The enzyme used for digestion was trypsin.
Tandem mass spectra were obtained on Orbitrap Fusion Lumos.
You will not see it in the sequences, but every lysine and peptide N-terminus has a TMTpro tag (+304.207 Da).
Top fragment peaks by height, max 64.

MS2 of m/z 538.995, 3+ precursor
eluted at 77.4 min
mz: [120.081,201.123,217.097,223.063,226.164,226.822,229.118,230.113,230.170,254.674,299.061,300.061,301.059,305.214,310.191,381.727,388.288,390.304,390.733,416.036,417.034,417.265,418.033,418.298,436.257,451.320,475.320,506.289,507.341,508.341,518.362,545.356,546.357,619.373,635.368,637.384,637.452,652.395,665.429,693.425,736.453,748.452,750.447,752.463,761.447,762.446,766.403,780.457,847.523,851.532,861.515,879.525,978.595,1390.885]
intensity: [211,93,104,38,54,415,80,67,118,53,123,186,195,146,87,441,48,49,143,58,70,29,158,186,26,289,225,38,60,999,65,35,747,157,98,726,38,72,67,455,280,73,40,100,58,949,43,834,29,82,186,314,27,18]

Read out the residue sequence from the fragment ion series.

For the precursor at m/z 538.995 in charge state 3+, the neutral mass is 1613.963 Da.

y ions: C-terminus first, starting mass water plus a proton (19.018):
y1 451.320: +432.302 = K(+304.21)
y2 508.341: +57.021 = G
y3 637.384: +129.043 = E
y4 736.453: +99.069 = V
Between the last y ion and the whole peptide (MH+): 878.52 = a gap of unknown composition

b series | from N-terminus | start H+ (1.007):
b1 418.298: +417.291 = L/I with the terminal +304.21
b2 475.320: +57.022 = G
b3 546.357: +71.037 = A
b4 693.425: +147.068 = F
b5 780.457: +87.032 = S
b6 879.525: +99.068 = V
b7 978.595: +99.070 = V
Step from the last b ion to MH+ less water: 618.36 = tentatively K(+304.21) + W, order unknown

LGAFSVVEGK, calculated mass 1613.964 Da, is the peptide that was matched. Caveat: nothing in these steps tells L from I.

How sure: 99%
Interpreted peaks:
Imm-F	120.081
int(VE-CO)	201.123
y_1++	226.164
int(VE)	229.118
y_2++	254.674
cleaved tag	305.214
y_3-H2O++	310.191
a_1	390.304
b_1	418.298
y_1	451.320
b_2	475.320
y_2	508.341
a_3	518.362
b_3	546.357
y_3-H2O	619.373
y_3	637.384
a_4	665.429
b_4	693.425
y_4	736.453
a_5	752.463
b_5-H2O	762.446
b_5	780.457
a_6	851.532
b_6-H2O	861.515
b_6	879.525
b_7	978.595